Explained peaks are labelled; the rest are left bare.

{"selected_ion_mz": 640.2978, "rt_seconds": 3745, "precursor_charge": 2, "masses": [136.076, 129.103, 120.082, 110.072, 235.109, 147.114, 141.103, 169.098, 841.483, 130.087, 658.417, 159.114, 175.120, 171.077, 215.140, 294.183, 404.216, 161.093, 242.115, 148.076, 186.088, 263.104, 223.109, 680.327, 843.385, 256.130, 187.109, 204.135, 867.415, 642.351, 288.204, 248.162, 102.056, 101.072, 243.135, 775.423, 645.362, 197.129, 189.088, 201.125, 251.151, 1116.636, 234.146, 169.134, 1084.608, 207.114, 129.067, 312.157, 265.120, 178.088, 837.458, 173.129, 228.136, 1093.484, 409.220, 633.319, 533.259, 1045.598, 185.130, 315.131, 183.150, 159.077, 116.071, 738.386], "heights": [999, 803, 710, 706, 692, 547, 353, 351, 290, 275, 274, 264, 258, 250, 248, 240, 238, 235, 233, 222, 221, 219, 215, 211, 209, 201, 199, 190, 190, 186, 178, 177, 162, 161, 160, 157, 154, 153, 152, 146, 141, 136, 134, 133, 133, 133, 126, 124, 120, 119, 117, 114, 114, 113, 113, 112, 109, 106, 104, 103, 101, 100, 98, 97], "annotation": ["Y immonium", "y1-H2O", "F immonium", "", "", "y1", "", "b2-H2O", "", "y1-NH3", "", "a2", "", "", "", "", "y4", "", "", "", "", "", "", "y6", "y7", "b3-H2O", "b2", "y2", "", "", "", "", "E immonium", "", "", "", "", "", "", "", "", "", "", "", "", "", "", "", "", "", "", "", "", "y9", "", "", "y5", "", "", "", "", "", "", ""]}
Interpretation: VSSYYFEAEGK
Reliability: 0.99
PTMs: none
Mass error: +3.3 ppm
From protein: Trans-hexaprenyltranstransferase (CAALFM_CR00570WA, A0A1D8PRR4)
Neutral mass: 1278.581 Da

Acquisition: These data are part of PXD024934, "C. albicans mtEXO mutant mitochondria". The sample was sourced from Candida albicans. Digestion was done with trypsin. Instrument: LTQ Orbitrap Elite (fragmentation by HCD).